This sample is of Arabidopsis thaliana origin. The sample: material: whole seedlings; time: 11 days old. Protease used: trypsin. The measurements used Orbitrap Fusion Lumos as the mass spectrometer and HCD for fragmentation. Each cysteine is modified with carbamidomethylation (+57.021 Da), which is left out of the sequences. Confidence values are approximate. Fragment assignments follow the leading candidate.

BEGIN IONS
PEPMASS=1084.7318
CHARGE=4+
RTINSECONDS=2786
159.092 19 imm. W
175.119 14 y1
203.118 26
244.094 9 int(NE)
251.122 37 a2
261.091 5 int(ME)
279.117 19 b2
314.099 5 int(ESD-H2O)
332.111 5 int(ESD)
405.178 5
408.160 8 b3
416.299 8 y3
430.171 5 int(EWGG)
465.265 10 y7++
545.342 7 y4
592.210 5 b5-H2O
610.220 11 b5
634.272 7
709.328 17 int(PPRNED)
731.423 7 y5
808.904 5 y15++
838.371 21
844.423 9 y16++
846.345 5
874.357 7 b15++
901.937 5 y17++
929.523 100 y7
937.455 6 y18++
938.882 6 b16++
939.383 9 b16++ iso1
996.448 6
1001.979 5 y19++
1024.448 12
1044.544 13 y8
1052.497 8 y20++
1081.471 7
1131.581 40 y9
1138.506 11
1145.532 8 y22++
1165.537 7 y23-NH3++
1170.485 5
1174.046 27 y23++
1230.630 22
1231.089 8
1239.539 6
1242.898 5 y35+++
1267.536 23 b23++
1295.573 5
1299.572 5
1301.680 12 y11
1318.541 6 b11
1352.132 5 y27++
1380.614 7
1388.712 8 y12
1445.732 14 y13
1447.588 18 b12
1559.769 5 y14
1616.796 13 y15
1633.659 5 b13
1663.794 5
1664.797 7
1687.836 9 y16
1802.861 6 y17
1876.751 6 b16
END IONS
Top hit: FMESDPPRNEDEWGGEIGGETEADAGNGSAVSDPTWELKR (confident)
Elemental formula: C183H271N51O70S | Calculated mass: 4334.8935 Da | Precursor mass error: +1.1 ppm | Backbone bonds with an ion: 27 of 39 | Neutral mass: 4334.898 Da